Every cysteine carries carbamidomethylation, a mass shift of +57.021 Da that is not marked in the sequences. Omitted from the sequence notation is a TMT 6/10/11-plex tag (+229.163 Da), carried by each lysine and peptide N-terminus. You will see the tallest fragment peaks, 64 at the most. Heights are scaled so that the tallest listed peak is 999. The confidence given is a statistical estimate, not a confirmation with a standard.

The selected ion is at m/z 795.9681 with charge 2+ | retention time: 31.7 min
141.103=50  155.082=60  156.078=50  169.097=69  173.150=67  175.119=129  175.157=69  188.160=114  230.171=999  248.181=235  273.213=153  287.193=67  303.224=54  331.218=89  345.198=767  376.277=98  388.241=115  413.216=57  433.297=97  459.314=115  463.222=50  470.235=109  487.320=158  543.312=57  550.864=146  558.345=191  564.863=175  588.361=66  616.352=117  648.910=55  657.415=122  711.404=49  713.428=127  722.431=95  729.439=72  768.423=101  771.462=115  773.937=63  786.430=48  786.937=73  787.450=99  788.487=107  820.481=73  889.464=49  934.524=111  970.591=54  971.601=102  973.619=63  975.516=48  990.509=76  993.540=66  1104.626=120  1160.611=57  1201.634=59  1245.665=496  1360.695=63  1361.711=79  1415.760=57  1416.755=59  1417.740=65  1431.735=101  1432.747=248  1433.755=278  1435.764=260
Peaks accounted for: 230.171 is tag ion, 303.224 is a1, 331.218 is b1, 388.241 is b2, 459.314 is a3, 463.222 is y4, 558.345 is b4, 564.863 is b7^2, 648.910 is b9^2, 657.415 is b5, 713.428 is b10^2, 771.462 is b6, 787.450 is prec-NH3^2, 820.481 is y5, 934.524 is y6, 1104.626 is y8
Rank 1: TGVAVNKPAEF (confidence 99%)
PTMs: only the fixed ones
Monoisotopic mass: 1589.9183 Da
Precursor error: +2.1 ppm
Explained intensity: 32%
Cleavages seen: 9 of 10
Species: Homo sapiens
Termini: one end was not made by the enzyme

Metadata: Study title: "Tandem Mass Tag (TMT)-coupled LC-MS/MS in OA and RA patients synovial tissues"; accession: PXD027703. The sample comes from Homo sapiens. Sample conditions: run type: fraction series; material: synovial tissue; mixed groups: rheumatoid arthritis pools and osteoarthritis pools; extract: high pH reversed-phase peptide fraction. Proteins were cut into peptides with trypsin. Recorded with HCD fragmentation (instrument: Q Exactive).